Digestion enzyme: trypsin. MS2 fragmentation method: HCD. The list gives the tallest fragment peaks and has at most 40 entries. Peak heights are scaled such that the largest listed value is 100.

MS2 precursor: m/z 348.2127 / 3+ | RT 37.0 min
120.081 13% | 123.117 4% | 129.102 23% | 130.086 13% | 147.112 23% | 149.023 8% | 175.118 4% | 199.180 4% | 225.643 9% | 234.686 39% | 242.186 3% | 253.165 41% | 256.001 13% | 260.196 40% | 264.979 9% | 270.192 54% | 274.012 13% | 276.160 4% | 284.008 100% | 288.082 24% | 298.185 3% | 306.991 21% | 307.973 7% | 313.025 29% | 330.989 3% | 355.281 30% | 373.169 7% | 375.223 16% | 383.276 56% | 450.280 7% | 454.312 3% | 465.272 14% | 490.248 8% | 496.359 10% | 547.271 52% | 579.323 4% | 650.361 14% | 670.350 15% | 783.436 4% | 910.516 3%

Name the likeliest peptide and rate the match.
IRLLGDDLK (secure, 99%)

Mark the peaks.
y(1)-H2O = 129.102, y(1)-NH3 = 130.086, y(1) = 147.112, y(2)-H2O = 242.186, b(2)-NH3 = 253.165, y(2) = 260.196, b(2) = 270.192, int(GDD) = 288.082, a(3) = 355.281, y(3) = 375.223, b(3) = 383.276, y(8) 2+ = 465.272, y(4) = 490.248, b(4) = 496.359, y(5) = 547.271, b(7) = 783.436